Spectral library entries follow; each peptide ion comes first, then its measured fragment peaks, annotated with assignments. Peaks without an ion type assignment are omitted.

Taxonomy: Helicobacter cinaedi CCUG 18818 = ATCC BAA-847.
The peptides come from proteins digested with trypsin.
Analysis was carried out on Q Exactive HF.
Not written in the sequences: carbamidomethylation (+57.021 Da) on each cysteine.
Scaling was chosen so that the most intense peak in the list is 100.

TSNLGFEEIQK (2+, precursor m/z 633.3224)
850.430 (I=100) = y(7)
258.144 (I=40) = y(2)-NH3
200.139 (I=38) = internal-NL-CO
161.092 (I=34) = a(2)
303.129 (I=34) = b(3)
275.170 (I=33) = y(2)
463.182 (I=32) = internal-GFEE
189.087 (I=28) = b(2)
129.102 (I=27) = y(1)-H2O
257.161 (I=24) = y(2)-H2O
793.410 (I=23) = y(6)
646.341 (I=23) = y(5)
388.260 (I=22) = y(3)
517.299 (I=21) = y(4)
963.515 (I=20) = y(8)
147.113 (I=19) = y(1)
259.092 (I=19) = internal-EE
202.083 (I=18) = internal-SN
285.119 (I=16) = b(3)-H2O
228.134 (I=15) = internal-NL
120.081 (I=14) = F immonium
130.086 (I=14) = y(1)-NH3
334.139 (I=14) = internal-GFE
205.097 (I=13) = internal-GF
1077.559 (I=13) = y(9)
Posterior probability: 99%